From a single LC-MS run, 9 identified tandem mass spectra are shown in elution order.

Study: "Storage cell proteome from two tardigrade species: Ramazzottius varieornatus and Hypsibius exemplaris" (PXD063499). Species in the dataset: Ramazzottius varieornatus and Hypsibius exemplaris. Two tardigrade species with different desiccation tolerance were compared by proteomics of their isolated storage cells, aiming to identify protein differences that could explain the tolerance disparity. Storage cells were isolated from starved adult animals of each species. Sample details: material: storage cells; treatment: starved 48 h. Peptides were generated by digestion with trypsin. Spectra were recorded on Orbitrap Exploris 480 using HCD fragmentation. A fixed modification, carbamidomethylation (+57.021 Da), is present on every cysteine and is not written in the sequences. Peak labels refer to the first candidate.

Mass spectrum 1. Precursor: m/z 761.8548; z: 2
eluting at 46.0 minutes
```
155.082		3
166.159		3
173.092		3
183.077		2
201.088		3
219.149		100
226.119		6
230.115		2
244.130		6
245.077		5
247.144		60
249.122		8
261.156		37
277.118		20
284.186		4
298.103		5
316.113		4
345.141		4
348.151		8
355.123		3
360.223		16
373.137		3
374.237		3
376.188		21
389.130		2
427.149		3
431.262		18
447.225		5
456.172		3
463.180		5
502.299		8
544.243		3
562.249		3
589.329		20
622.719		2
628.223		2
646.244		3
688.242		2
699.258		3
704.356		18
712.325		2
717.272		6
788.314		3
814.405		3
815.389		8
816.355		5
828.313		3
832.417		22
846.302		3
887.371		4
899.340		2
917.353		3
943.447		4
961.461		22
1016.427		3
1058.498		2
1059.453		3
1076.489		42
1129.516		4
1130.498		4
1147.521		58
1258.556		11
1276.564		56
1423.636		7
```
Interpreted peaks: 261.156 y2, 360.223 y3, 431.262 y4, 502.299 y5, 589.329 y6, 704.356 y7, 832.417 y8, 961.461 y9, 1076.489 y10, 1147.521 y11, 1276.564 y12, 1423.636 y13, 712.325 y13(2+), 247.144 b2, 376.188 b3, 447.225 b4, 562.249 b5, 244.130 y2-NH3, 814.405 y8-H2O, 815.389 y8-NH3, 943.447 y9-H2O, 1059.453 y10-NH3, 1129.516 y11-H2O, 1130.498 y11-NH3, 1258.556 y12-H2O, 544.243 b5-H2O, 917.353 b8-NH3, 219.149 a2, 173.092 internal EA-CO, 183.077 internal EA-H2O, 201.088 internal EA, 230.115 internal SAA, 245.077 internal DE, 249.122 internal FE-CO, 277.118 internal FE, 298.103 internal EAD-H2O, 316.113 internal EAD, 345.141 internal DSAA, 355.123 internal DEQ-H2O, 373.137 internal DEQ, 463.180 internal FEAD
Peptide matches: {"VFEADEQDSAAVNK": "confident"}
Error: +0.2 ppm; Share of listed intensity explained: 89%; Protein's organism: Hypsibius exemplaris; Residues the ladder does not order: N13-K14

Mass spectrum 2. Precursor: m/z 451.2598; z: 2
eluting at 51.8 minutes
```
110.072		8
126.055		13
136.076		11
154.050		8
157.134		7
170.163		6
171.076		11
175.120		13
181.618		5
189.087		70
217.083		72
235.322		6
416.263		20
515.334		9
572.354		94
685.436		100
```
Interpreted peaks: 175.120 y1, 416.263 y3, 515.334 y4, 572.354 y5, 685.436 y6, 217.083 b2, 189.087 a2
Peptide matches: {"SELGVQIR": "confident"}
Error: +2.4 ppm; Share of listed intensity explained: 83%; Protein's organism: Hypsibius exemplaris; Residues the ladder does not order: S1-E2, Q6-I7

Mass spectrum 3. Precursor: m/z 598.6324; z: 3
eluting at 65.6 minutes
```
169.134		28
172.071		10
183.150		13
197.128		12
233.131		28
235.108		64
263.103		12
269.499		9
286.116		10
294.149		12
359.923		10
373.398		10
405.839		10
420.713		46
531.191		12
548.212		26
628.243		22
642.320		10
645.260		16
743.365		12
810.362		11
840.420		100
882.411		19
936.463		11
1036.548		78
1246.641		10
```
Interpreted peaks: 642.320 y6, 743.365 y7, 840.420 y8, 420.713 y8(2+), 1036.548 y10, 263.103 b2, 548.212 b5, 645.260 b6, 531.191 b5-NH3, 628.243 b6-NH3, 936.463 b9-H2O, 235.108 a2, 169.134 internal PV-CO, 172.071 internal NG, 197.128 internal PV, 286.116 internal NGN
Peptide matches: {"DFNGNPLPVPTESAHAK": "probable"}
Error: +0.5 ppm; Share of listed intensity explained: 78%; Protein's organism: Hypsibius exemplaris; Residues the ladder does not order: D1-F2, N3-N5, P8-V9, E12-K17

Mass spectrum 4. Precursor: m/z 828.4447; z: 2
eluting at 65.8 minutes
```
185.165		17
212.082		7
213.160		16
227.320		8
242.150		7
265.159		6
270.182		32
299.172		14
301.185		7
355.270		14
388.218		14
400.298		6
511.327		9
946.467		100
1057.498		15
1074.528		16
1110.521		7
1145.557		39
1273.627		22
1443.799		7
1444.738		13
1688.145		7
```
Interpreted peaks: 301.185 y3, 388.218 y4, 946.467 y9, 1074.528 y10, 1145.557 y11, 1273.627 y12, 213.160 b2, 270.182 b3, 511.327 b5, 1057.498 y10-NH3, 185.165 a2, 242.150 internal LQ, 299.172 internal GLQ
Peptide matches: {"LVGLQAQPSCTISGPK": "confident"}
Error: +2.2 ppm; Share of listed intensity explained: 80%; Protein's organism: Hypsibius exemplaris; Residues the ladder does not order: L1-V2, P8-I12, G14-K16

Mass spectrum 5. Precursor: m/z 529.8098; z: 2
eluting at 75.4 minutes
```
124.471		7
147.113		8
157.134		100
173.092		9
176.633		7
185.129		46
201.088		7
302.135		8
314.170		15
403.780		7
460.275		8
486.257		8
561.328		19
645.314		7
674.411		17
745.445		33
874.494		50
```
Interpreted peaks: 147.113 y1, 460.275 y4, 561.328 y5, 674.411 y6, 745.445 y7, 874.494 y8, 185.129 b2, 314.170 b3, 157.134 a2, 173.092 internal EA-CO, 201.088 internal EA, 302.135 internal TEA
Peptide matches: {"ALEALTEAIK": "confident"}
Error: +2.9 ppm; Share of listed intensity explained: 90%; Residues the ladder does not order: A1-L2, E7-I9

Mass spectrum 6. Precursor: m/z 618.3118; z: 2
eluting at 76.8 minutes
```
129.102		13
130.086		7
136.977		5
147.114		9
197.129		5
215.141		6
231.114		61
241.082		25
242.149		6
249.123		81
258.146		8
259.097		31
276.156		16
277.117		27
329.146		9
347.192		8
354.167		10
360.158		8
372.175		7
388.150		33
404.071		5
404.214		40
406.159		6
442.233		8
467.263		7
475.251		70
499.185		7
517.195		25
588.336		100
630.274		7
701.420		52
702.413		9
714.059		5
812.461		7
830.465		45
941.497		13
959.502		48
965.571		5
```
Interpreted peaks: 147.114 y1, 276.156 y2, 347.192 y3, 404.214 y4, 475.251 y5, 588.336 y6, 701.420 y7, 830.465 y8, 959.502 y9, 277.117 b2, 406.159 b3, 129.102 y1-H2O, 130.086 y1-NH3, 258.146 y2-H2O, 812.461 y8-H2O, 941.497 y9-H2O, 388.150 b3-H2O, 517.195 b4-H2O, 630.274 b5-H2O, 249.123 a2, 242.149 internal IAG, 329.146 internal AGAE, 354.167 internal EEI-H2O, 372.175 internal EEI
Peptide matches: {"EFEEIIAGAEK": "confident"}
Error: +0.7 ppm; Share of listed intensity explained: 78%; Protein's organism: Hypsibius exemplaris; Residues the ladder does not order: E1-F2

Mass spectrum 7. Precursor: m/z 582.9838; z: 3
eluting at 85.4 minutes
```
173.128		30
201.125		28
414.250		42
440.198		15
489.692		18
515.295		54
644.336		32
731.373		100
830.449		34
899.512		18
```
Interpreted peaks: 414.250 y4, 515.295 y5, 644.336 y6, 731.373 y7, 830.449 y8, 201.125 b2, 899.512 b8-H2O, 173.128 a2
Peptide matches: {"VTNIQITFVSETPAAR": "probable"}
Error: -0.9 ppm; Share of listed intensity explained: 91%; Residues the ladder does not order: V1-T2, N3-F8, P13-R16

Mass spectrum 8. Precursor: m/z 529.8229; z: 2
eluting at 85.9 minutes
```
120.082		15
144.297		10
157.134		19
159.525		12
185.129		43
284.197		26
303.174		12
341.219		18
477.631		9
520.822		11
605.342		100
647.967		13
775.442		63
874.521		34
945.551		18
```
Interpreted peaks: 605.342 y5, 303.174 y5(2+), 775.442 y7, 874.521 y8, 945.551 y9, 185.129 b2, 284.197 b3, 341.219 b4, 157.134 a2, 520.822 precursor-H2O(2+)
Peptide matches: {"LAVGLPLYGR": "confident"}
Error: +2.7 ppm; Share of listed intensity explained: 85%; Residues the ladder does not order: P6-R10

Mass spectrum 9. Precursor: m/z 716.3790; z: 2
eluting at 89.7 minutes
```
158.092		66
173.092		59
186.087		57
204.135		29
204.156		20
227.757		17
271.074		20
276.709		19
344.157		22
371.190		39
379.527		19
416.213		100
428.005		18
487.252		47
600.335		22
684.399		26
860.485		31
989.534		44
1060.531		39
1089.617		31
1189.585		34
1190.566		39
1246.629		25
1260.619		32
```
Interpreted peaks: 204.135 y2, 416.213 y4, 487.252 y5, 600.335 y6, 860.485 y8, 989.534 y9, 186.087 b2, 344.157 b4, 158.092 a2
Peptide matches: {"NAGTVEFLLAPDGK": "confident"}
Error: +2.0 ppm; Share of listed intensity explained: 49%; Residues the ladder does not order: N1-A2, G3-T4, F7-L8, P11-D12, G13-K14